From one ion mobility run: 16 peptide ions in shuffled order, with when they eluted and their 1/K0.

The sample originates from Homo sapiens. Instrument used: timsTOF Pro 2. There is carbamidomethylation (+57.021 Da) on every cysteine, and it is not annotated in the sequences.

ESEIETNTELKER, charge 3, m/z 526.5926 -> 1/K0 0.859, RT 35.5 min
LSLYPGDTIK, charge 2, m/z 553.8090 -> 1/K0 0.904, RT 61.5 min
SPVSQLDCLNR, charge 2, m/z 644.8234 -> 1/K0 0.965, RT 54.1 min
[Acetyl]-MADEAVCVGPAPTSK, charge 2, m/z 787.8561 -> 1/K0 1.045, RT 42.6 min
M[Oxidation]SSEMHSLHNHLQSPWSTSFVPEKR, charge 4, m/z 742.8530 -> 1/K0 1.034, RT 55.4 min
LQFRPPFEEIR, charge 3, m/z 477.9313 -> 1/K0 0.852, RT 68.6 min
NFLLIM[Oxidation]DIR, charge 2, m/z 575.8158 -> 1/K0 0.940, RT 79.9 min
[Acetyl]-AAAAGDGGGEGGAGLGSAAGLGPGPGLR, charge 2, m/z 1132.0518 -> 1/K0 1.396, RT 74.1 min
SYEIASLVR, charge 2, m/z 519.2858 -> 1/K0 0.885, RT 61.5 min
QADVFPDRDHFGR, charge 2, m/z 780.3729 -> 1/K0 1.046, RT 43.6 min
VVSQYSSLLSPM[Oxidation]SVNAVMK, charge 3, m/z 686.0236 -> 1/K0 1.001, RT 78.8 min
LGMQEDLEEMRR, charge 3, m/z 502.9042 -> 1/K0 0.825, RT 53.5 min
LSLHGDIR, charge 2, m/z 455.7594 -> 1/K0 0.857, RT 36.0 min
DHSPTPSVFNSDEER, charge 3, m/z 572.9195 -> 1/K0 0.825, RT 44.8 min
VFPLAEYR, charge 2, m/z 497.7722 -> 1/K0 0.872, RT 60.8 min
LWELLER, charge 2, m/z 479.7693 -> 1/K0 0.839, RT 72.9 min